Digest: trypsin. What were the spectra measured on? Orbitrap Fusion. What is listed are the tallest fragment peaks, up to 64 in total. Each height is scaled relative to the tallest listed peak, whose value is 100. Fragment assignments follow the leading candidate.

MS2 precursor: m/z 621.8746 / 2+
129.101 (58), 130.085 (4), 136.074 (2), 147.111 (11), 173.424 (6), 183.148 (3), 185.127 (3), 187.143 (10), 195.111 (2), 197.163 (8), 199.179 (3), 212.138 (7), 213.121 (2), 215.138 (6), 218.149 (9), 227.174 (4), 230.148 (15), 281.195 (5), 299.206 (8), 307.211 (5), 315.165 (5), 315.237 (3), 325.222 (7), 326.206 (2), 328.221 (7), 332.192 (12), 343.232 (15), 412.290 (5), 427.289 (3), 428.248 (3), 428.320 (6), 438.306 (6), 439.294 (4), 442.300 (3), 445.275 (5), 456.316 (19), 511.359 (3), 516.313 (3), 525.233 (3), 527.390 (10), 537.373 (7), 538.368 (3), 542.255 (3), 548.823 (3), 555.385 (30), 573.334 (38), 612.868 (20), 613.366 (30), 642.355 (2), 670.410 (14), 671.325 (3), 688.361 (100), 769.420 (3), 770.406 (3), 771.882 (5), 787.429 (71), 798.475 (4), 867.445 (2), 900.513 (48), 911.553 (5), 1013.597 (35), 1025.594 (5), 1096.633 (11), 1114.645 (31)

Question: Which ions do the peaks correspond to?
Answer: 147.111 -> y_1 +K, 218.149 -> y_2 +A, 332.192 -> y_3 +N, 445.275 -> y_4 +L, 516.313 -> y_5 +A, 573.334 -> y_6 +G, 688.361 -> y_7 +N[Deamidated], 787.429 -> y_8 +V, 900.513 -> y_9 +L, 1013.597 -> y_10 +I, 1114.645 -> y_11 +T, 230.148 -> b_2 +KT, 343.232 -> b_3 +I, 456.316 -> b_4 +L, 555.385 -> b_5 +V, 670.410 -> b_6 +N[Deamidated], 798.475 -> b_8 +GA, 911.553 -> b_9 +L, 1025.594 -> b_10 +N, 1096.633 -> b_11 +A, 548.823 -> b_11^2, 129.101 -> y_1-H2O, 130.085 -> y_1-NH3, 315.165 -> y_3-NH3, 428.248 -> y_4-NH3, 770.406 -> y_8-NH3, 212.138 -> b_2-H2O, 213.121 -> b_2-NH3, 325.222 -> b_3-H2O, 326.206 -> b_3-NH3, 438.306 -> b_4-H2O, 439.294 -> b_4-NH3, 537.373 -> b_5-H2O, 315.237 -> a_3, 428.320 -> a_4, 527.390 -> a_5, 612.868 -> parent-H2O^2, 613.366 -> parent-NH3^2, 185.127 -> internal-AL, 187.143 -> internal-TI-CO, 199.179 -> internal-IL-CO, 215.138 -> internal-TI, 227.174 -> internal-IL, 328.221 -> internal-TIL, 427.289 -> internal-TILV

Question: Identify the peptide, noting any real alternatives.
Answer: KTILVN[Deamidated]GALNAK
Certainty: 99%

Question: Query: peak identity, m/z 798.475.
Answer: You are looking at b_8 at m/z 798.475, which corresponds to the first 8 residues (KTILVNGA), charge 1+.

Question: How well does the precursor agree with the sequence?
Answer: The deviation from the calculated m/z of 621.8744 is +0.2 ppm.

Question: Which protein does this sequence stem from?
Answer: Aldehyde-alcohol dehydrogenase (adhE, A0A3E2V859, Enterocloster citroniae), residues 292 to 303; number of other genes with the same peptide: 2.